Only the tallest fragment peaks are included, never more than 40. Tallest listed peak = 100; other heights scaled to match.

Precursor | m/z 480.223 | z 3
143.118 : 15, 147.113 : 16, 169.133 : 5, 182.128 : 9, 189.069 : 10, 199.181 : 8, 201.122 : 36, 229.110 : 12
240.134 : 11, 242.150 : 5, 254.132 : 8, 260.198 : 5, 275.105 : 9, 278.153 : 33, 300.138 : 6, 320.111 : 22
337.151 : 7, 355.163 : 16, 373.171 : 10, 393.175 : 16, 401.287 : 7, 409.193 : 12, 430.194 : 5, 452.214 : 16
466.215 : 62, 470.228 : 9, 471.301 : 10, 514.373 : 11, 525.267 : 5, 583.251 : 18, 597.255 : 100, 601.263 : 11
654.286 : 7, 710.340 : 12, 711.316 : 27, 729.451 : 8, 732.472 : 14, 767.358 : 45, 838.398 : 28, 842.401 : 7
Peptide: EKDPMAGIMGMMK, 99%
Mods: none; Elemental formula: C59H103N15O18S4; Monoisotopic mass: 1437.6488 Da; Share of listed intensity explained: 72%; Measured neutral mass: 1437.647 Da
Marked peaks:
mz,ion
147.113,y1
278.153,y2
409.193,y3
466.215,y4
597.255,y5
710.340,y6
767.358,y7
838.398,y8
373.171,b3
470.228,b4
601.263,b5
842.401,b8
240.134,b2-H2O
355.163,b3-H2O
452.214,b4-H2O
583.251,b5-H2O
654.286,b6-H2O
711.316,b7-H2O
189.069,int(MG)
242.150,int(AGI)
300.138,int(PMA)
320.111,int(MGM)

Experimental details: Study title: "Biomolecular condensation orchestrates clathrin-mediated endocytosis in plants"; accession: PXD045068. In terms of species, the sample is from Arabidopsis thaliana. Experimental condition: strain: PSB-D; material: cell suspension culture. Proteins were digested with trypsin. Mass spectrometer: Q Exactive.